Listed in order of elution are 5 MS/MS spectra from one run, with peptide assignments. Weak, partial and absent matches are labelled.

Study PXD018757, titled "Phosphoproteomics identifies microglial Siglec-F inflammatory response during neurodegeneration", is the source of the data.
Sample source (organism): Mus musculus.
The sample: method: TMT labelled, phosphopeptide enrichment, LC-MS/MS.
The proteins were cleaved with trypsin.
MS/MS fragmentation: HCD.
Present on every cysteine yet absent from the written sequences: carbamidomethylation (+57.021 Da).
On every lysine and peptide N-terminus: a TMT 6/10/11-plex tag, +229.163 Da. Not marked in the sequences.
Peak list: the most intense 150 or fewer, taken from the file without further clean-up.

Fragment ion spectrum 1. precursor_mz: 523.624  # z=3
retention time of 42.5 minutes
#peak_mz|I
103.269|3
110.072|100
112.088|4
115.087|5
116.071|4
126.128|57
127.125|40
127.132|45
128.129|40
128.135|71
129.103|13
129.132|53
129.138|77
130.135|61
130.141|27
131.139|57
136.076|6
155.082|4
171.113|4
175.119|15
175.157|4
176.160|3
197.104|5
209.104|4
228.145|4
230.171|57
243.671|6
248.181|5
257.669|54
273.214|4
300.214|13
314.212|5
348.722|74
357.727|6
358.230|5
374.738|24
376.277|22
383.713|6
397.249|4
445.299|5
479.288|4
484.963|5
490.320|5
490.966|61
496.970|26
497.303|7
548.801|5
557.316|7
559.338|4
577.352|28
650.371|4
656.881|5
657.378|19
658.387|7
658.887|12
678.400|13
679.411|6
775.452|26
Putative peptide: QRLS(ph)PTSNK (confidence 0.99)
PTMs: phosphorylation on S4 | Molecular formula: C58[13C]8H116N17[15N]2O22P | Bonds covered: 7 of 8 | Species: Mus musculus | Neutral mass: 1567.850 Da | Residues the ladder does not order: Q1-R2
Peak labels: 376.277 y1, 490.320 y2, 577.352 y3, 678.400 y4, 775.452 y5, 257.669 b2^2, 314.212 b3^2, 559.338 y3-18, 479.288 y7-98^2, 348.722 b4-98^2, 397.249 b5-98^2, 490.966 prec-98^3, 112.088 imm R-17, 230.171 intact tag, 126.128 tag reporter, 127.125 tag reporter, 127.132 tag reporter, 128.129 tag reporter, 128.135 tag reporter, 129.132 tag reporter, 129.138 tag reporter, 130.135 tag reporter, 130.141 tag reporter, 131.139 tag reporter

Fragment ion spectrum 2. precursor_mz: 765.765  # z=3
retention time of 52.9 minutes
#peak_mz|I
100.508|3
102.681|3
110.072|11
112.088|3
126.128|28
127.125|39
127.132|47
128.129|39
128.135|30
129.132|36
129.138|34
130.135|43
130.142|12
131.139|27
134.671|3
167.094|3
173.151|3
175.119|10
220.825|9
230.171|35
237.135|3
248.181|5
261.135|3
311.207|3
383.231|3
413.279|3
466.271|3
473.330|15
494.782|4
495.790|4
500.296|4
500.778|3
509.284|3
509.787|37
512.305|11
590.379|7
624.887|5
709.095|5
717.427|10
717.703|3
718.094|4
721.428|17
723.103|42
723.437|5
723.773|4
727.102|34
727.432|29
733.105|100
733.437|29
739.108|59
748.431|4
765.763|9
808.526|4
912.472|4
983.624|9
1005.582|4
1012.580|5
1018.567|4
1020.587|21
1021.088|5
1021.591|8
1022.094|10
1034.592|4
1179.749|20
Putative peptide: GPQPRPSS(ph)PVSAPVRPK (confidence 0.85)
PTMs: phosphorylation on S8 | Molecular formula: C93[13C]8H170N27[15N]2O29P | Bonds covered: 6 of 16 | Species: Mus musculus | Neutral mass: 2294.273 Da | Residues the ladder does not order: G1-Q3, P4-R5, P6-S8, P9-V10, S11-A12, P13-R15, P16-K17
Peak labels: 473.330 y2, 413.279 y5^2, 983.624 y7, 1179.749 y9, 590.379 y9^2, 512.305 b3, 383.231 b5^2, 808.526 y5-17, 624.887 y10-98^2, 748.431 b5-17, 466.271 b7-18^2, 1018.567 b8-98, 509.787 b8-98^2, 733.105 prec-98^3, 765.763 prec^3, 112.088 imm R-17, 230.171 intact tag, 126.128 tag reporter, 127.125 tag reporter, 127.132 tag reporter, 128.129 tag reporter, 128.135 tag reporter, 129.132 tag reporter, 129.138 tag reporter, 130.135 tag reporter, 130.142 tag reporter, 131.139 tag reporter, 733.437 prec-98^3 M+1

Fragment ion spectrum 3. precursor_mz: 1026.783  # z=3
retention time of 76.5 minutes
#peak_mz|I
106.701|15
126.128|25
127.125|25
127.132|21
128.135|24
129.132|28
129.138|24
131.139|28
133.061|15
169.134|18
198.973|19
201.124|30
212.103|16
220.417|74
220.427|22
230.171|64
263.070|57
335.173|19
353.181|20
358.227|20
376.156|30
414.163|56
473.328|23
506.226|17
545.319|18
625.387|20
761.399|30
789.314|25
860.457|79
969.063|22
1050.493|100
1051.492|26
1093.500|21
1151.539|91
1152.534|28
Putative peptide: QSQTSSSDTPAS(ph)PVSSSTPNSDIM(ox)DIN (confidence 0.20); alternatively QSQTSSSDTPASPVSSST(ph)PNSDIM(ox)DIN (confidence 0.20); alternatively QSQTSSSDTPASPVSSSTPNS(ph)DIM(ox)DIN (confidence 0.10)
The fragments leave the site open.
Neutral mass: 3077.327 Da
Peak labels for the first candidate: 133.061 y1, 358.227 b1, 761.399 b5, 1050.493 b8, 1151.539 b9, 545.319 a3, 376.156 int. DIM(ox), 414.163 int. PNSD, 230.171 intact tag, 126.128 tag reporter, 127.125 tag reporter, 127.132 tag reporter, 128.135 tag reporter, 129.132 tag reporter, 129.138 tag reporter, 131.139 tag reporter, 1051.492 b8 M+1, 1152.534 b9 M+1

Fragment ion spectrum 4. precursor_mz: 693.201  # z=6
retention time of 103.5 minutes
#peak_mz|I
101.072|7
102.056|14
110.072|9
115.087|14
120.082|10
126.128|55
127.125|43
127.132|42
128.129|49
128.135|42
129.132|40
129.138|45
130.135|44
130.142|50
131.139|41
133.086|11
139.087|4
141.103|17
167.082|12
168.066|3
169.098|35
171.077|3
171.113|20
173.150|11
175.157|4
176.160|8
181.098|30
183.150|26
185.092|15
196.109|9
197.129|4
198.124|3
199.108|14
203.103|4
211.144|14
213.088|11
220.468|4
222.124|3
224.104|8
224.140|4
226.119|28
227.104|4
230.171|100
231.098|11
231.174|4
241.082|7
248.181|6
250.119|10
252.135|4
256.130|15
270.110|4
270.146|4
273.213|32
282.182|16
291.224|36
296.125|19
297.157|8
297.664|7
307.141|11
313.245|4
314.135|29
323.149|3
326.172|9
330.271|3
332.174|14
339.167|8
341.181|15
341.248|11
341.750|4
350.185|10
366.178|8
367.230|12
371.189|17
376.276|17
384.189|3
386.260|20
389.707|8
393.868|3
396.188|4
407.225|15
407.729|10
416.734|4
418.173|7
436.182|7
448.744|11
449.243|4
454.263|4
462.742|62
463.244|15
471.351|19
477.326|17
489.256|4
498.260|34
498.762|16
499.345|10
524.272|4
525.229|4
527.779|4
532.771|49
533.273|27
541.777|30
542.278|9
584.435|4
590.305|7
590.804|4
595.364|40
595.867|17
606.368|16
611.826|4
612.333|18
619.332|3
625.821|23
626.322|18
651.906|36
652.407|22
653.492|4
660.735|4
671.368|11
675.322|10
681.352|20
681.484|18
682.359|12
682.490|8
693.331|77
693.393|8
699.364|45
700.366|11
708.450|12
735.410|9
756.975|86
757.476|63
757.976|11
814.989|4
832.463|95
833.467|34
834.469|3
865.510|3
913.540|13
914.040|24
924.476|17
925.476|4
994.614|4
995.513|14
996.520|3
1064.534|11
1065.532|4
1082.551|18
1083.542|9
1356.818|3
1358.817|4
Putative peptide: HSGTSPQASPALLTEEGS(ph)PTAPTDPILKPEETK (confidence 0.75); alternatively HSGTSPQASPALLT(ph)EEGSPTAPTDPILKPEETK (confidence 0.15); alternatively HSGTSPQASPALLTEEGSPT(ph)APTDPILKPEETK (confidence 0.10)
The fragments leave the site open.
Species: Mus musculus | Neutral mass: 4153.162 Da
Peak labels for the first candidate: 376.276 y1, 477.326 y2, 606.368 y3, 735.410 y4, 832.463 y5, 416.734 y5^2, 595.364 y6^2, 651.906 y7^2, 708.450 y8^2, 756.975 y9^2, 913.540 y12^2, 367.230 b1, 454.263 b2, 612.333 b4, 699.364 b5, 350.185 b5^2, 924.476 b7, 462.742 b7^2, 995.513 b8, 498.260 b8^2, 1082.551 b9, 541.777 b9^2, 590.305 b10^2, 625.821 b11^2, 297.664 b4-18^2, 681.352 b5-18, 341.181 b5-18^2, 389.707 b6-18^2, 489.256 b8-18^2, 1064.534 b9-18, 532.771 b9-18^2, 671.368 a5, 141.103 int. PA-28, 167.082 int. SP-18, 169.098 int. PA, 171.113 int. PT-28, 181.098 int. PT-18, 183.150 int. PI-28, 185.092 int. SP, 198.124 int. PQ-28, 199.108 int. PT, 203.103 int. TE-28, 211.144 int. PI, 213.088 int. DP, 226.119 int. PQ, 227.104 int. PE, 231.098 int. TE, 252.135 int. PTA-18, 256.130 int. ASP, 270.146 int. PTA, 282.182 int. PAL, 296.125 int. PTD-18, 297.157 int. PQA, 314.135 int. PTD, 326.172 int. DPI, 384.189 int. SPQA, 471.351 int. LK, 524.272 int. PTDPI, 584.435 int. ILK, 681.484 int. PILK, 101.072 imm Q, 102.056 imm E, 110.072 imm H, 230.171 intact tag, 126.128 tag reporter, 127.125 tag reporter, 127.132 tag reporter, 128.129 tag reporter, 128.135 tag reporter, 129.132 tag reporter, 129.138 tag reporter, 130.135 tag reporter, 130.142 tag reporter, 131.139 tag reporter, 231.174 intact tag M+1, 463.244 b7^2 M+1, 498.762 b8^2 M+1, 533.273 b9-18^2 M+1, 542.278 b9^2 M+1, 590.804 b10^2 M+1, 595.867 y6^2 M+1, 626.322 b11^2 M+1, 652.407 y7^2 M+1, 682.359 b5-18 M+1, 682.490 int. PILK M+1, 700.366 b5 M+1, 757.476 y9^2 M+1, 757.976 y9^2 M+2, 833.467 y5 M+1, 834.469 y5 M+2, 914.040 y12^2 M+1, 925.476 b7 M+1, 996.520 b8 M+1, 1065.532 b9-18 M+1

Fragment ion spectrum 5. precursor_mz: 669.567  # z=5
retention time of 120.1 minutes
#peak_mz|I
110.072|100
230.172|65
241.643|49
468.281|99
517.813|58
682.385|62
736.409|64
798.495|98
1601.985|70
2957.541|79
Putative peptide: LQDVIHVQGGSPLQAS(ph)PDKVPLDVHR (confidence 0.50); alternatively LQDVIHVQGGS(ph)PLQASPDKVPLDVHR (confidence 0.05)
The fragments leave the site open.
Neutral mass: 3342.799 Da
Peak labels for the first candidate: 736.409 y6, 798.495 b5, 468.281 b6^2, 517.813 b7^2, 682.385 b11^2, 110.072 imm H, 230.172 intact tag